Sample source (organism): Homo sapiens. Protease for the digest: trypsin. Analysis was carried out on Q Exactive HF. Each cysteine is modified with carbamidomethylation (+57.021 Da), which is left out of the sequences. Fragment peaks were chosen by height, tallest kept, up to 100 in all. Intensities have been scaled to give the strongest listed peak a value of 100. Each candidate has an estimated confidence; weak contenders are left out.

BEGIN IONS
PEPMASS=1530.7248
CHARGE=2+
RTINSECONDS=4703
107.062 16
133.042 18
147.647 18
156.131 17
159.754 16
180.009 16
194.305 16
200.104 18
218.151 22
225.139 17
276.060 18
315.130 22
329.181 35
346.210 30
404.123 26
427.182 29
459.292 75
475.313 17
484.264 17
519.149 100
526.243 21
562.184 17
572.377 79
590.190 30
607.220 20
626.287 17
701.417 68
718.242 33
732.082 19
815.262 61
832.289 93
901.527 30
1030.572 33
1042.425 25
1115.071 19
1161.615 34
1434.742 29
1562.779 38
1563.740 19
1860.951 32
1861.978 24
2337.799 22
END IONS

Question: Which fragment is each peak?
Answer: 133.042 = a1 | 200.104 = internal AQ | 218.151 = y2 | 276.060 = b2 | 315.130 = internal QDA | 329.181 = y3-NH3 | 346.210 = y3 | 404.123 = b3 | 459.292 = y4 | 519.149 = b4 | 572.377 = y5 | 590.190 = b5 | 701.417 = y6 | 718.242 = b6 | 815.262 = b7-NH3 | 832.289 = b7 | 901.527 = y8 | 1030.572 = y9 | 1042.425 = b9 | 1115.071 = y21(2+) | 1161.615 = y10 | 1434.742 = y12 | 1562.779 = y14 | 1860.951 = y17

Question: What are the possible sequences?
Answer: CDQDAQNPLSAGLQGACLMETVELLQAK (confident)

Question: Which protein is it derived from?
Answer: Dynactin subunit 2 (DCTN2, Q13561), residues 240 to 267.

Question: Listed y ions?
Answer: y2, y3, y4, y5, y6, y8, y9, y10, y12, y14, y17 and y21.